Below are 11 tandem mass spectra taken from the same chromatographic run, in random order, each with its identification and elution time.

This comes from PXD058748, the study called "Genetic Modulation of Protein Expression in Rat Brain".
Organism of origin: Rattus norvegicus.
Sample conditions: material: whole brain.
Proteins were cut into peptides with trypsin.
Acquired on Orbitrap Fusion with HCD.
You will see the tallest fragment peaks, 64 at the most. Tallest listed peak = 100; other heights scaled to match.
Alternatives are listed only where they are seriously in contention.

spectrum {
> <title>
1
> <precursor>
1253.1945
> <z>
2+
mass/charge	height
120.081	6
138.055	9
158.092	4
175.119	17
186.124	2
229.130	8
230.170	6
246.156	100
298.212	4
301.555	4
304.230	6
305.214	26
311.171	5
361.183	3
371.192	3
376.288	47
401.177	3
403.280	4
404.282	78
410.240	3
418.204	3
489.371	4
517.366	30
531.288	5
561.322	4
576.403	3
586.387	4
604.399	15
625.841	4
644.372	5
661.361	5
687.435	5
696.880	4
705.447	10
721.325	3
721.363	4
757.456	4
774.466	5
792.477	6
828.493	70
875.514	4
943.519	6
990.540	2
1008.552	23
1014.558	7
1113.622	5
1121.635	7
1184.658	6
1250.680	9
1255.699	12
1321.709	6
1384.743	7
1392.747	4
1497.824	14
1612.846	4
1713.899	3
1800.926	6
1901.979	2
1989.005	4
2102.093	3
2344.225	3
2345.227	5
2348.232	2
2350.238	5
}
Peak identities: 246.156 is y2, 404.282 is b1, 828.493 is y8, 376.288 is a1, 517.366 is b2, 305.214 is tag ion, 1008.552 is b7, 175.119 is y1, 604.399 is b3, 1497.824 is y15, 1255.699 is y13, 705.447 is b4, 1250.680 is b9, 229.130 is y2-17, 1014.558 is y10, 1121.635 is b8, 1384.743 is y14, 943.519 is y9, 792.477 is b5, 1184.658 is y12, 1321.709 is b10, 1800.926 is y18, 1113.622 is y11, 531.288 is y5, 687.435 is b4-18, 644.372 is y6, 774.466 is b5-18, 1612.846 is y16, 875.514 is b6-18, 1989.005 is y20, 1392.747 is b11, 586.387 is b3-18, 158.092 is y1-17, 489.371 is a2, 298.212 is int. ALL, 757.456 is y7, 1713.899 is y17, 418.204 is y4, 576.403 is a3, 361.183 is y3, 2102.093 is y21, 371.192 is int. EAAV, 401.177 is y4-17, 990.540 is b7-18, 1901.979 is y19
Peptide: [TMTpro]-VLSTSTDLEAAVADALLLGDAR (0.99)
Retention time: 87.3 min

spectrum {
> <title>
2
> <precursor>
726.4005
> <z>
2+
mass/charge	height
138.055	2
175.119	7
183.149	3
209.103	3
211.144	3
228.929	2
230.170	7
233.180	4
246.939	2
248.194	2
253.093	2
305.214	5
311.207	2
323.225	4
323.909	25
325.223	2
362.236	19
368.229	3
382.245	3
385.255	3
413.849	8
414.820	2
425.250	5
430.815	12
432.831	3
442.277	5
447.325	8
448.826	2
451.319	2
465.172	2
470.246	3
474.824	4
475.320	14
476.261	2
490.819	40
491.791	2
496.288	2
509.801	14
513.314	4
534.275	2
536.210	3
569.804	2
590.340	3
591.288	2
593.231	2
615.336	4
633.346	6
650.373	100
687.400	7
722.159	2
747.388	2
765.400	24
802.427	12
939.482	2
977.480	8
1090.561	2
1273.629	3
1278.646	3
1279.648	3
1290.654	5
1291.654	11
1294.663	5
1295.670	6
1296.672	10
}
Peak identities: 650.373 is y6, 765.400 is y7, 362.236 is b1, 475.320 is b2, 802.427 is b5, 977.480 is y9, 447.325 is a2, 175.119 is y1, 687.400 is b4, 633.346 is y6-17, 442.277 is y4, 305.214 is tag ion, 425.250 is y4-17, 513.314 is y5, 368.229 is y3-17, 183.149 is int. LP-28, 470.246 is b6^2, 385.255 is y3, 536.210 is int. PDDHA, 211.144 is int. LP, 209.103 is int. HA, 465.172 is int. PDDH, 496.288 is y5-17, 747.388 is y7-18, 593.231 is int. PDDHAG, 534.275 is b8^2, 253.093 is int. DH, 1090.561 is y10, 939.482 is b6
Peptide: [TMTpro]-GLPDDHAGPIR (0.99)
Retention time: 20.7 min

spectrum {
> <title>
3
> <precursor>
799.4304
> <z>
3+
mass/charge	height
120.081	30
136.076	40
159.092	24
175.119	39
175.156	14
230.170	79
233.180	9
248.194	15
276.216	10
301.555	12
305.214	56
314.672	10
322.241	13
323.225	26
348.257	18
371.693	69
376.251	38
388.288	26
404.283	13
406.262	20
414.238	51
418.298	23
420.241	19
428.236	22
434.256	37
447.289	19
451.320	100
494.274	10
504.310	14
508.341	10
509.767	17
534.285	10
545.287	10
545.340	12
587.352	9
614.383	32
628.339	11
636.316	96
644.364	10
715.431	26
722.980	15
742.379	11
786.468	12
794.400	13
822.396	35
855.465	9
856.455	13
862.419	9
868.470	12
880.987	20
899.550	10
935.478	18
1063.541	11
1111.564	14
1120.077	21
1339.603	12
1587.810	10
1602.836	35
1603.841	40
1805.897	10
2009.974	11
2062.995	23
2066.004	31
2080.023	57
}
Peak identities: 451.320 is y1, 636.316 is b3, 305.214 is tag ion, 136.076 is immonium Y, 434.256 is b1, 822.396 is b4, 614.383 is y2, 715.431 is y3, 159.092 is immonium W, 880.987 is y11^2, 406.262 is a1, 935.478 is b5, 794.400 is a4, 786.468 is y4, 1063.541 is b6, 899.550 is y5
Peptide: [TMTpro]-ESDWLQYRDLATYK[TMTpro] (0.99)
Retention time: 63.6 min

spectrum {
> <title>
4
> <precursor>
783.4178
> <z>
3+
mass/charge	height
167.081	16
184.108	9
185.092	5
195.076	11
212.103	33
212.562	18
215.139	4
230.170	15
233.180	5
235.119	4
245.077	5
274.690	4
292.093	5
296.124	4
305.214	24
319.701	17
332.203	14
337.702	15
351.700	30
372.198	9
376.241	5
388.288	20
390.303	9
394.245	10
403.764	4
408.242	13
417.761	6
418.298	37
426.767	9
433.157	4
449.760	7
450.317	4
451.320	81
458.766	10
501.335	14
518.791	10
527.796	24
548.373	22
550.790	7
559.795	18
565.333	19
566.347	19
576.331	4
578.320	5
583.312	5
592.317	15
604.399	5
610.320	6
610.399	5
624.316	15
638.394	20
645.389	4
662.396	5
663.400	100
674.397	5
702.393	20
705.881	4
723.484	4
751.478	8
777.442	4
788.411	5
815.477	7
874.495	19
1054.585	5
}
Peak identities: 663.400 is y3, 451.320 is y1, 418.298 is b1, 212.103 is int. NP, 351.700 is b3^2, 305.214 is tag ion, 702.393 is b3, 638.394 is b3-64, 874.495 is y5, 566.347 is y2, 565.333 is b2, 559.795 is b7^2, 624.316 is b8^2, 501.335 is b2-64, 332.203 is y3^2, 408.242 is b4^2, 458.766 is b5^2, 390.303 is a1, 184.108 is int. NP-28, 751.478 is b4-64, 449.760 is b5-18^2, 815.477 is b4, 550.790 is b7-18^2, 674.397 is a3, 1054.585 is b7-64, 245.077 is int. DE, 215.139 is int. LT, 433.157 is int. TSDE, 777.442 is y4, 645.389 is y3-18
Peptide: [TMTpro]-LM[Oxidation]HLTSDELNPNPDK[TMTpro] (0.99)
Retention time: 44.7 min

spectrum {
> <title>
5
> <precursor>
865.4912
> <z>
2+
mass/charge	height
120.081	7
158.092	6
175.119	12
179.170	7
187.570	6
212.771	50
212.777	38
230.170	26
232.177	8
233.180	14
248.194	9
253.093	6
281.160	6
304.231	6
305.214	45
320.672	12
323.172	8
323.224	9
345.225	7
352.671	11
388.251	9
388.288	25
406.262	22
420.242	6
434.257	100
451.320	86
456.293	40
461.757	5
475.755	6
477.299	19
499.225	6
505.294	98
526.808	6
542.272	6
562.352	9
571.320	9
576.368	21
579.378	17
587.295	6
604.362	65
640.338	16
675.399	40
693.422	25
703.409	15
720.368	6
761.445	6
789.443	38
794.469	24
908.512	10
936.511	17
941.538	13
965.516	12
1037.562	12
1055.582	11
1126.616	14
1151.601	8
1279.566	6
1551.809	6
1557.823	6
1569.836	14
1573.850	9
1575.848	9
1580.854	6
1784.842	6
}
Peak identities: 434.257 is b1, 505.294 is b2, 451.320 is y1, 604.362 is b3, 305.214 is tag ion, 675.399 is b4, 789.443 is b5, 693.422 is y3, 794.469 is y4, 406.262 is a1, 576.368 is a3, 477.299 is a2, 936.511 is b6, 579.378 is y2, 1126.616 is y7, 941.538 is y5, 1037.562 is b7, 1055.582 is y6, 908.512 is a6, 562.352 is y2-17, 1151.601 is b8, 120.081 is immonium F, 761.445 is a5
Peptide: [TMTpro]-EAVANFTNQK[TMTpro] (0.99)
Retention time: 38.3 min

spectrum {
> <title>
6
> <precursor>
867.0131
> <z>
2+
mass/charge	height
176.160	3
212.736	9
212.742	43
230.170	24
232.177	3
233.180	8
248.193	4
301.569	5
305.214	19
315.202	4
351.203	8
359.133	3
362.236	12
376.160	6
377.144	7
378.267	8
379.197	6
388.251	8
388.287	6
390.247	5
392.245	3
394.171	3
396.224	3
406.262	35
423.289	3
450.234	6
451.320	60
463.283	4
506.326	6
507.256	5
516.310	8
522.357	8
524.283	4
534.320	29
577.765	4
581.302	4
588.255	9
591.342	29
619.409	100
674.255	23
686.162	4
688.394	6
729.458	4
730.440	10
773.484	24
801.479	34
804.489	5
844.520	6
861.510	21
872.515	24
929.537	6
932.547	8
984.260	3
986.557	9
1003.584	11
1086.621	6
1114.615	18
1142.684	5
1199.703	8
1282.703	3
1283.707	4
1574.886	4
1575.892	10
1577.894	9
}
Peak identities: 619.409 is y3, 451.320 is y1, 406.262 is b1, 801.479 is b5, 534.320 is b2, 591.342 is b3, 773.484 is a5, 872.515 is b6, 861.510 is y6, 305.214 is tag ion, 1114.615 is b9, 730.440 is y4-17, 986.557 is b8, 932.547 is y7, 522.357 is y2, 378.267 is a1, 516.310 is b2-18, 1199.703 is y10, 929.537 is b7, 688.394 is b4, 1086.621 is a9, 506.326 is a2, 844.520 is a6, 804.489 is y5, 1142.684 is y9, 729.458 is y4-18, 524.283 is int. PLAGGQ, 1283.707 is b11 M+1, 1282.703 is b11, 396.224 is int. QGPL
Peptide: [TMTpro]-TQGPLAGGQPAK[TMTpro] (0.99)
Retention time: 27.7 min

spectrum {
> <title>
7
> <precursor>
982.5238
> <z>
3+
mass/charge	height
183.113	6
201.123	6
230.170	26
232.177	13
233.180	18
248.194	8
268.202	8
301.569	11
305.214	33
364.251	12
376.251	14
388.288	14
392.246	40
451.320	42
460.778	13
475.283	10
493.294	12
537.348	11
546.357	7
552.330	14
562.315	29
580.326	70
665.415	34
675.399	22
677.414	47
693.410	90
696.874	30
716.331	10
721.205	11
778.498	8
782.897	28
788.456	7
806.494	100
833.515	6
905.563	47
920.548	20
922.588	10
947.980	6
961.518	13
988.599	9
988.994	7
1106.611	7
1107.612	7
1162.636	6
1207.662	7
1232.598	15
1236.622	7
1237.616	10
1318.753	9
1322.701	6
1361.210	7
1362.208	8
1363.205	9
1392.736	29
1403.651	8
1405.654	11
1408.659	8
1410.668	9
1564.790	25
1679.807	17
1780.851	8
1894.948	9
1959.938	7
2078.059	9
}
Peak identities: 806.494 is b5, 693.410 is b4, 580.326 is b3, 905.563 is b6, 677.414 is y3, 451.320 is y1, 392.246 is b1, 665.415 is a4, 305.214 is tag ion, 696.874 is y10^2, 562.315 is b3-18, 1392.736 is y10, 782.897 is y12^2, 1564.790 is y12, 675.399 is b4-18, 920.548 is y5, 1679.807 is y13, 552.330 is a3, 460.778 is y5^2, 364.251 is a1, 493.294 is b2, 475.283 is b2-18, 988.599 is b7-64, 778.498 is a5, 1780.851 is y14, 1107.612 is y7 M+1, 1106.611 is y7, 1207.662 is y8, 183.113 is int. SI-18, 833.515 is y4, 201.123 is int. SI
Peptide: [TMTpro]-STSILVM[Oxidation]LTDGDANTGESRPEK[TMTpro] (0.90)
Retention time: 47.7 min

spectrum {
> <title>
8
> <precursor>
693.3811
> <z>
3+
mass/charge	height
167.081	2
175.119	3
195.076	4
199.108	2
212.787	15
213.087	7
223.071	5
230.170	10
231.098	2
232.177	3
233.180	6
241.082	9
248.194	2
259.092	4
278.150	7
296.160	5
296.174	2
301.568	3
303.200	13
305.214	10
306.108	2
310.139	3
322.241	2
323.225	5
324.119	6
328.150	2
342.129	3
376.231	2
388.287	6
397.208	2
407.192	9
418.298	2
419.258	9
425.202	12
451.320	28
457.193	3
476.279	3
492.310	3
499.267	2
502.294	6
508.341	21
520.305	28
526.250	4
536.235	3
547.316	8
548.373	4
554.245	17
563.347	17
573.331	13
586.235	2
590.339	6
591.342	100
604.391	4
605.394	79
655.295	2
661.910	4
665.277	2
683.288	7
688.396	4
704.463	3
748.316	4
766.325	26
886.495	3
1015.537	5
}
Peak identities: 591.342 is b3, 605.394 is y3, 451.320 is y1, 520.305 is b2, 508.341 is y2, 554.245 is int. PPTEE, 563.347 is a3, 303.200 is y3^2, 573.331 is b3-18, 425.202 is int. PPTE, 305.214 is tag ion, 241.082 is int. EE-18, 419.258 is b1, 683.288 is int. PPTEEE, 213.087 is int. TE-18, 278.150 is int. PPT-18, 502.294 is b2-18, 296.160 is int. PPT, 1015.537 is b7, 259.092 is int. EE, 688.396 is b4, 492.310 is a2, 457.193 is int. PTEE, 704.463 is y4, 310.139 is int. PTE-18, 886.495 is b6, 231.098 is int. TE, 328.150 is int. PTE, 199.108 is int. PT, 586.235 is int. PTEEE
Peptide: [TMTpro]-NTAPPTEEETVPGK[TMTpro] (0.99)
Retention time: 31.5 min

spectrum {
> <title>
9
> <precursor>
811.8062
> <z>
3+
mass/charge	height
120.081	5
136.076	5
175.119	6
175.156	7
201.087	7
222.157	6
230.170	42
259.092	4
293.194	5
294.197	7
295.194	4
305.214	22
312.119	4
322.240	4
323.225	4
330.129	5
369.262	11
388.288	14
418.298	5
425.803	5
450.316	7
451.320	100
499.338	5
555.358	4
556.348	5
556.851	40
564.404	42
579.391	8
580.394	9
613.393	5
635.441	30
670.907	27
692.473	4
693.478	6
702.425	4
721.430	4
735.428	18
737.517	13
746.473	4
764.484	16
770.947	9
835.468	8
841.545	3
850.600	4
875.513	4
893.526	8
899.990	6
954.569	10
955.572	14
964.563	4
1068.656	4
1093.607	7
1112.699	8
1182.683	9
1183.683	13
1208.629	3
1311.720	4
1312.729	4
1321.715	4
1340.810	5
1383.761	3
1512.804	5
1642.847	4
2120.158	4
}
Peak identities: 451.320 is y1, 564.404 is y2, 556.851 is b4^2, 635.441 is y3, 670.907 is b6^2, 305.214 is tag ion, 735.428 is b7^2, 764.484 is y4, 737.517 is b1, 369.262 is b1^2, 770.947 is b8^2, 1112.699 is b4, 835.468 is b9^2, 893.526 is y5, 201.087 is int. EA, 1093.607 is y7, 899.990 is b10^2, 1340.810 is b6, 425.803 is b2^2, 499.338 is b3^2, 613.393 is b5^2, 330.129 is int. EAE, 120.081 is immonium F, 312.119 is int. EAE-18, 964.563 is y6, 746.473 is y4-18, 1321.715 is y9, 259.092 is int. EE, 850.600 is b2, 875.513 is y5-18, 1208.629 is y8
Peptide: [TMTpro]-K[TMTpro]IFDIDEAEEAIK[TMTpro] (0.99)
Retention time: 72.2 min

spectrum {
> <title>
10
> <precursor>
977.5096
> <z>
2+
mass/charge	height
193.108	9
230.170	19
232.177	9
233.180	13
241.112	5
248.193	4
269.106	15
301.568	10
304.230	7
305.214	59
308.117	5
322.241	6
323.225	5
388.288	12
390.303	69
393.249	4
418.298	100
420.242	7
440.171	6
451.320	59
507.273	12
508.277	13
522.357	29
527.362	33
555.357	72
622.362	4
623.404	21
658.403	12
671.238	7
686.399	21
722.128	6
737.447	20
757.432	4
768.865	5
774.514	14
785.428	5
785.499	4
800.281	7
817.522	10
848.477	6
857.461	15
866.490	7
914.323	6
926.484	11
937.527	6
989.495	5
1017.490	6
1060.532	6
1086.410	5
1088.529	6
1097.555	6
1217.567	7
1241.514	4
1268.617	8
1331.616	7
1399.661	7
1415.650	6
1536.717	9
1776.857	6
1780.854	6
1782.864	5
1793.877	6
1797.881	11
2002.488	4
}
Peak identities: 418.298 is b1, 555.357 is b2, 390.303 is a1, 305.214 is tag ion, 451.320 is y1, 527.362 is a2, 522.357 is y2, 686.399 is b3, 623.404 is y3, 737.447 is y4, 857.461 is b5, 269.106 is int. HM, 658.403 is a3, 1536.717 is y11, 1268.617 is y9, 1331.616 is b9, 1217.567 is b8, 866.490 is y5, 1399.661 is y10, 848.477 is y5-18, 1088.529 is b7, 1097.555 is y7, 1060.532 is a7, 440.171 is int. HMGN, 1017.490 is b6, 937.527 is y6, 768.865 is y11^2, 989.495 is a6, 241.112 is int. HM-28
Peptide: [TMTpro]-IHMGNC[Carbamidomethyl]AENTAK[TMTpro] (0.99)
Retention time: 21.5 min

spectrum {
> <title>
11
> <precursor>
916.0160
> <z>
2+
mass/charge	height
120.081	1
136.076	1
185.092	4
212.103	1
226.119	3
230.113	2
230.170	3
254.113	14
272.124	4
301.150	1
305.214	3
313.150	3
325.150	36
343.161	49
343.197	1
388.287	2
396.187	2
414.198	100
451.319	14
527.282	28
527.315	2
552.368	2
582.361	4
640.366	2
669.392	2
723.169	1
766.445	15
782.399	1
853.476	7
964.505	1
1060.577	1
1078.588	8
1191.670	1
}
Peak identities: 414.198 is b5, 343.161 is b4, 325.150 is b4-18, 527.282 is b6, 766.445 is y4, 254.113 is b3-18, 451.319 is y1, 1078.588 is y7, 853.476 is y5, 272.124 is b3, 185.092 is b2, 582.361 is y2, 305.214 is tag ion, 226.119 is int. PQ, 313.150 is int. PQS, 640.366 is b7, 396.187 is b5-18, 669.392 is y3, 230.113 is int. ASA, 212.103 is int. ASA-18, 1191.670 is y8, 343.197 is int. SAAL, 301.150 is int. ASAA, 1060.577 is y7-18, 964.505 is y6-17
Peptide: [Acetyl]-AASAALILPQSPSMK[TMTpro] (0.99)
Retention time: 78.2 min